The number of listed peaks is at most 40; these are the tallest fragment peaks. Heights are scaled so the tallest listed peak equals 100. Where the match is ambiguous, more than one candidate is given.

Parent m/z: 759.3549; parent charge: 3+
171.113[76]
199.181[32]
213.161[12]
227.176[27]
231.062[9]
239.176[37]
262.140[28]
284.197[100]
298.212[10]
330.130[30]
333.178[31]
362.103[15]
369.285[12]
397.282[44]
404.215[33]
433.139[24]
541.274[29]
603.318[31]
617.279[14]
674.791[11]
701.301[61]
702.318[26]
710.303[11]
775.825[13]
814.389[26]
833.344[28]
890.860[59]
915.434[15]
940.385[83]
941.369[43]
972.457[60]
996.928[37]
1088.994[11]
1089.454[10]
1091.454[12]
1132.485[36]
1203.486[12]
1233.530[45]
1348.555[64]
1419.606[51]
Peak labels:
262.140,y2
333.178,y3
404.215,y4
541.274,y5
701.301,y6
814.389,y7
915.434,y8
972.457,y9
1132.485,y10
1233.530,y11
617.279,y11++
1348.555,y12
674.791,y12++
1419.606,y13
710.303,y13++
775.825,y14++
833.344,y15++
890.860,y16++
940.385,y17++
996.928,y18++
1088.994,y20++
171.113,b2
284.197,b3
397.282,b4
369.285,a4
199.181,internal IL-CO
213.161,internal LV
227.176,internal IL
231.062,internal DD
298.212,internal AIL
330.130,internal VDD
362.103,internal DDM
433.139,internal DDMA
Best candidate: VAILVDDMADTC(+57.02)GTIC(+57.02)HAADK
Confidence: 0.99
Modified residues: carbamidomethylation on C12 and carbamidomethylation on C16
Mass error: +6.4 ppm
Explained intensity: 87%
Bond coverage: 19 of 20
Precursor neutral mass: 2275.043 Da
Residues whose order the peaks leave open: D20-K21

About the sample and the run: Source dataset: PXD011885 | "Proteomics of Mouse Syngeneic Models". Organism(s): Mus musculus. Conditions of this sample: strain: F9; tumor type: teratocarcinoma; extract: membrane-enriched fraction. The proteins had been digested by trypsin. Spectra from Q Exactive, fragmentation method HCD.